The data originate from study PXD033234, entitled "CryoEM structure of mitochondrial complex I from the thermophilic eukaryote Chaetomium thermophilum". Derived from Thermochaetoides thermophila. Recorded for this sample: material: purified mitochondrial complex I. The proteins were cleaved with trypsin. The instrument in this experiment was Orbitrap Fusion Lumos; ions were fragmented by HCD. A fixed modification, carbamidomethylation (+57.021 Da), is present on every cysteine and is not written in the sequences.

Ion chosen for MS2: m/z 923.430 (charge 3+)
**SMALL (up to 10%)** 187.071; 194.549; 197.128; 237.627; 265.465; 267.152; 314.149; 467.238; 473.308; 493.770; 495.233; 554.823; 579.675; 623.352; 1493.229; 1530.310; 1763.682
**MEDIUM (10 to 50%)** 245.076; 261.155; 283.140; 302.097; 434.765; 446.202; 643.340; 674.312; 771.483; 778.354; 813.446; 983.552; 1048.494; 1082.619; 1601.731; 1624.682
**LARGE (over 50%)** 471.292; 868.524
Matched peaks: 187.071 (internal DA), 197.128 (b2-H2O), 245.076 (internal DE), 283.140 (internal PGQ), 302.097 (internal GDE), 434.765 (y8++), 473.308 (y4), 623.352 (y11++), 643.340 (y12-NH3++), 868.524 (y8), 983.552 (y9), 1082.619 (y10)
Putative peptide: ITIGDEYDADEDEGYVDPGQINLVK (fairly high)
PTMs: none
Chemical formula: C120H182N28O47
Calculated monoisotopic mass: 2767.2712 Da
Intensity explained: 48%
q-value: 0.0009
Protein match: Carbamoyl phosphate synthase arginine-specific small chain (CTHT_0034460, G0S6C8)
Protein's organism: Chaetomium thermophilum
Stretches of unproven order: I1-G14, P18-I21, N22-K25